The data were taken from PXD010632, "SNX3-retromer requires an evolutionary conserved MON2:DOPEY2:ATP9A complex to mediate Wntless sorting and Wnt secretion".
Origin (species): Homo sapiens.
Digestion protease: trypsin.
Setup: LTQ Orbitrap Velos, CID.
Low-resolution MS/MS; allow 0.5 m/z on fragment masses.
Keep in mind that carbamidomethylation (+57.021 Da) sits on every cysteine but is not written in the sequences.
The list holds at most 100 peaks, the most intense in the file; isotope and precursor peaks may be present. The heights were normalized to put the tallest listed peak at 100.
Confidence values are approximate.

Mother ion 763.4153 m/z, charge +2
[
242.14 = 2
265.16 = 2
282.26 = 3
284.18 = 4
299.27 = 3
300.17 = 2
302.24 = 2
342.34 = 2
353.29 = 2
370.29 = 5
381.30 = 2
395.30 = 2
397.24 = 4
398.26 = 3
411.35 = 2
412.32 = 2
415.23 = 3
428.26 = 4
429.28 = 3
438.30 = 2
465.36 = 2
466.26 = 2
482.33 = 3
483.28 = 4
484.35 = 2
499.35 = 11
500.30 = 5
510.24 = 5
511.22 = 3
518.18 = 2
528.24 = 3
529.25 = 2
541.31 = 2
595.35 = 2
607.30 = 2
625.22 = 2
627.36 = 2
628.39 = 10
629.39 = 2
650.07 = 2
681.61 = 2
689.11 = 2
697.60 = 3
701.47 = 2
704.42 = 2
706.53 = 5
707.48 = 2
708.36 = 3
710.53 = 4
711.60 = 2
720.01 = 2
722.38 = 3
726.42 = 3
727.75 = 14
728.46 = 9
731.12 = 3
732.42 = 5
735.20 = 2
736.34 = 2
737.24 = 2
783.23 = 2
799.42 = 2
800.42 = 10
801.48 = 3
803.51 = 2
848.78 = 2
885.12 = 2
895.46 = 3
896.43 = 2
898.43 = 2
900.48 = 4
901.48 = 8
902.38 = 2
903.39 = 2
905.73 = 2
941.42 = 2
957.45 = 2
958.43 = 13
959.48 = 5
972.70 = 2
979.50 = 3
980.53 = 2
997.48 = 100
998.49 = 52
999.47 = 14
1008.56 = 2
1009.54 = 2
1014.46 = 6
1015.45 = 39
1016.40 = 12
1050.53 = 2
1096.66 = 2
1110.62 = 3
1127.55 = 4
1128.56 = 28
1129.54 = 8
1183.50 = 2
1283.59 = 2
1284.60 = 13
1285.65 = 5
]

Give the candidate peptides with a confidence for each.
LQGVLGGTGDSLGVSR[Label:13C(6)15N(4)] (prob. 99%)

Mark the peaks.
y4	428.26
y6	628.39
y8	800.42
y9	901.48
y10	958.43
y11	1015.45
y12	1128.56
y14	1284.60
b3	299.27
b4	398.26
b7	625.22
b8	726.42
y11-H2O	997.48
y11-H2O++	499.35
y12-H2O	1110.62
b3-NH3	282.26
b4-NH3	381.30
b8-H2O	708.36
a4	370.29
a5	483.28
a11	957.45
a13	1127.55
y6 M+1	629.39
y8 M+1	801.48
y9 M+1	902.38
y10 M+1	959.48
y11-H2O M+1	998.49
y11 M+1	1016.40
y12 M+1	1129.54
y14 M+1	1285.65